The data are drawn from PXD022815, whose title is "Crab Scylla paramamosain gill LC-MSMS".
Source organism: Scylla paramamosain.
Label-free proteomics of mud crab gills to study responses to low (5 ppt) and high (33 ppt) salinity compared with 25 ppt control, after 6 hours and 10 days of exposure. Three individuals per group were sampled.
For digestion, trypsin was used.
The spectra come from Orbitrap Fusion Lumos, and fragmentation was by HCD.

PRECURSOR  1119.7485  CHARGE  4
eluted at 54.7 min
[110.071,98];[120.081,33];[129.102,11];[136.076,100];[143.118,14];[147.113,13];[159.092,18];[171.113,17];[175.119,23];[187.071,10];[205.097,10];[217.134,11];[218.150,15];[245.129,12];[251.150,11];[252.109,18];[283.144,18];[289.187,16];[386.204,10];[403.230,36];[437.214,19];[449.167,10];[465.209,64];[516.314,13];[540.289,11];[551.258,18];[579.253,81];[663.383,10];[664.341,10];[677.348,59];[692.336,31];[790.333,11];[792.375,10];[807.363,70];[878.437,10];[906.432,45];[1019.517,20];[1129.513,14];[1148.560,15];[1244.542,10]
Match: VAYFGEDIGM[Oxidation]NTHHVTWHLEFPFWWDDAHEDHHIDR
Estimated confidence: toss-up
Neutral mass: 4474.965 Da
Matched peaks: 110.071 H immonium, 120.081 F immonium, 136.076 Y immonium, 143.118 a2, 159.092 W immonium, 171.113 b2, 175.119 y1, 187.071 internal-GE, 205.097 internal-FG, 217.134 internal-FP-28, 245.129 internal-FP, 251.150 internal-HL, 386.204 y3-17, 403.230 y3, 449.167 internal-FGED, 540.289 y4, 677.348 y5, 792.375 y6, 1129.513 y9, 1244.542 y10